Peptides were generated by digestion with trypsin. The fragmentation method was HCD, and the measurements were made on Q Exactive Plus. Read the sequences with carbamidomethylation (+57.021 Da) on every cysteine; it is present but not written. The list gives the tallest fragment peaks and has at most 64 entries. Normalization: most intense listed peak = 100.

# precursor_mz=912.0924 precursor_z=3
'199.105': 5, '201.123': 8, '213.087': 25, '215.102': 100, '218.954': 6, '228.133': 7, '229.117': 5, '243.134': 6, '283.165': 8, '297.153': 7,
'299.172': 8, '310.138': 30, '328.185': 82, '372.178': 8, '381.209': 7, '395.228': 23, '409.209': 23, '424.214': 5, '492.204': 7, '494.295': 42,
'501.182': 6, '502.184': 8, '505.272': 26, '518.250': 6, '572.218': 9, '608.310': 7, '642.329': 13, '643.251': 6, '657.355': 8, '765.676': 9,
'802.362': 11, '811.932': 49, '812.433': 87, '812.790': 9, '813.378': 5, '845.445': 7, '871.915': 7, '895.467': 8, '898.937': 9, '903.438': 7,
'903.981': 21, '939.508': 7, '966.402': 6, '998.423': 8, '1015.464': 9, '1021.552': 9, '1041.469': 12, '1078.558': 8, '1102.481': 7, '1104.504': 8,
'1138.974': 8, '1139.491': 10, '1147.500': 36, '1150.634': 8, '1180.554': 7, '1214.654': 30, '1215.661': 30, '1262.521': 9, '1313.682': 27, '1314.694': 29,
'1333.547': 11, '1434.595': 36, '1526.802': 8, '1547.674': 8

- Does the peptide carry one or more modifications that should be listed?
  None to report.

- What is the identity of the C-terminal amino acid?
  Arginine [R].

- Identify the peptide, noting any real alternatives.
  1. DVLLPDYGLSNLTACNWCHGSSVR (prob. 0.99)

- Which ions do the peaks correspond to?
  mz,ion
215.102,b2
328.185,b3
505.272,y5
642.329,y6
802.362,y7
1041.469,y18^2+
1102.481,y9
1147.500,y20^2+
1262.521,y10
1333.547,y11
1434.595,y12
1547.674,y13

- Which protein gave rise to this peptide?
  Deubiquitinating protein VCPIP1 (Vcpip1, Q8CDG3), residues 523 to 546.

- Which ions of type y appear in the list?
  y5, y6, y7, y9, y10, y11, y12, y13, y18 and y20.